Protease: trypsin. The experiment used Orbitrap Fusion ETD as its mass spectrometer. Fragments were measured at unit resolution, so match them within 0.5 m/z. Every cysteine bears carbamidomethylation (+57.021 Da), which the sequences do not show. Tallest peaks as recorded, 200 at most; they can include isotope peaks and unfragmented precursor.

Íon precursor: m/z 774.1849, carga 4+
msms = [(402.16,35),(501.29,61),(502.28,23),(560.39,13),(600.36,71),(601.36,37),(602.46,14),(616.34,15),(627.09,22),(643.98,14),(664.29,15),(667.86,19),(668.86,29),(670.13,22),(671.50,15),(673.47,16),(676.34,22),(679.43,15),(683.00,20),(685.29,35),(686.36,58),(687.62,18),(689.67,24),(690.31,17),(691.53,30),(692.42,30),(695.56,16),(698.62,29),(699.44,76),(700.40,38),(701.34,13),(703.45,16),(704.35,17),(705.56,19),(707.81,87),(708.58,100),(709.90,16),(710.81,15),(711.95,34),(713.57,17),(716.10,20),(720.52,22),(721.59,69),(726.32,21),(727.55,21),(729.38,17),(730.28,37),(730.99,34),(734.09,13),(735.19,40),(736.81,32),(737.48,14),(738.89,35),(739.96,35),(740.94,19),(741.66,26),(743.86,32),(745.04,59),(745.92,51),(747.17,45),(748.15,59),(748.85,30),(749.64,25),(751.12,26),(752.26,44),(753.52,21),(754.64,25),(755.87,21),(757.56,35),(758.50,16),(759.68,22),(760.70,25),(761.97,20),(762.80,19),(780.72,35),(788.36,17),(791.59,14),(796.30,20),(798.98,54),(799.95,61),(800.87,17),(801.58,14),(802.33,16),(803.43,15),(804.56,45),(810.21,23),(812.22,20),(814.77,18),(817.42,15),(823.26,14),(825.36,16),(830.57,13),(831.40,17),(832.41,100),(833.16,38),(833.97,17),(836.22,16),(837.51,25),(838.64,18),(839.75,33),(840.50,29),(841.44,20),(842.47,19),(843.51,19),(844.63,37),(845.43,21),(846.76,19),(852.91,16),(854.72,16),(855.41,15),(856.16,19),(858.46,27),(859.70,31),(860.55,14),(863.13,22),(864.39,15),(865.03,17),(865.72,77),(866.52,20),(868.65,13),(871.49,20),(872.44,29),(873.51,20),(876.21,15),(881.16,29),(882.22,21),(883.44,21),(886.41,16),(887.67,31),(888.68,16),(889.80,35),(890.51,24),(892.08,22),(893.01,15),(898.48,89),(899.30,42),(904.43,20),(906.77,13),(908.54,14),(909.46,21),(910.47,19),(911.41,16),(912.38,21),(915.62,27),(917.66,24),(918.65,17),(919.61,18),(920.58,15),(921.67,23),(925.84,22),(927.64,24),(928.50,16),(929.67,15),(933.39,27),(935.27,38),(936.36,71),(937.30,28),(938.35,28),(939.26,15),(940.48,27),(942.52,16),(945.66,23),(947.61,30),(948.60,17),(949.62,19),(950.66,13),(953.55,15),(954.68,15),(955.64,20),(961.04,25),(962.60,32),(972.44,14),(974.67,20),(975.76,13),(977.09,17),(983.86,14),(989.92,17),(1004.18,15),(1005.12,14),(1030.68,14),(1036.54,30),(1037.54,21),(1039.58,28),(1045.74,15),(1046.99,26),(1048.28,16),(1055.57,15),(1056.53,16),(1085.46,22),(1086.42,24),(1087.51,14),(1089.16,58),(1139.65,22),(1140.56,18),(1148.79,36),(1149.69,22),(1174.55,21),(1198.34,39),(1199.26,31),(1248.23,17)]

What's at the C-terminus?
Arginine, R.

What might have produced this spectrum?
* VALVASESTDLETVALLRPDGSAVVVVLNR | very high, 99%

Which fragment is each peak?
y3+	402.16
y4+	501.29
y4+ isotope	502.28
y5+	600.36
y6+	699.44
y6+ isotope	700.40
b15++	743.86
y15++	804.56
b9+	858.46
y17++	889.80
b18++	935.27
b23++	1148.79
b24++	1198.34

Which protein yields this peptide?
Lysosomal acid glucosylceramidase (Gba1, P17439), residues 452 to 481.